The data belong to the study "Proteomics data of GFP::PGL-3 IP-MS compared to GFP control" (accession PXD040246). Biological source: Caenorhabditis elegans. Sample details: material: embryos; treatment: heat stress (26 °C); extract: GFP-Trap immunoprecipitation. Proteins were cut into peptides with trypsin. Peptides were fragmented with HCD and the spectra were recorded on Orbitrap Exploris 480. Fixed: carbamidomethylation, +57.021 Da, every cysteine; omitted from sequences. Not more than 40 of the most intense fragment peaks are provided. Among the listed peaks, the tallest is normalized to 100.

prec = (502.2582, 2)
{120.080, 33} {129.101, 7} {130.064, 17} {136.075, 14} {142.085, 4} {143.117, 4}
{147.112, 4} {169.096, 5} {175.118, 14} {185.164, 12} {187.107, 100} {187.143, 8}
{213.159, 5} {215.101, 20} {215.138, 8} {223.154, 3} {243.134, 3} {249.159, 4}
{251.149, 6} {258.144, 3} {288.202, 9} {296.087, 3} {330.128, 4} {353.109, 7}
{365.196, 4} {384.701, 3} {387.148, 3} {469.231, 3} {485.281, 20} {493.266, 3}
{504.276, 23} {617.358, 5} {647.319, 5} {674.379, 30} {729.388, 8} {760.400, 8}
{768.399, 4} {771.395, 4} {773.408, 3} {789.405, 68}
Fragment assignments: 175.118 = y1; 288.202 = y2; 504.276 = y4; 617.358 = y5; 674.379 = y6; 789.405 = y7; 215.101 = b2; 330.128 = b3; 387.148 = b4; 771.395 = y7-H2O; 187.107 = a2; 215.138 = EL-CO internal; 243.134 = EL internal; 258.144 = GLS internal
Possible peptides:
1) DVDGLSELR 99%
Elemental formula: C41H70N12O17
Precursor mass error: +3.6 ppm
Protein: RNA polymerase-associated protein RTF1 homolog (rtfo-1, G5EBY0)
Location: 251-259
Species: Caenorhabditis elegans
Neutral mass: 1002.502 Da
Order not shown by the fragments: D1-V2, S6-E7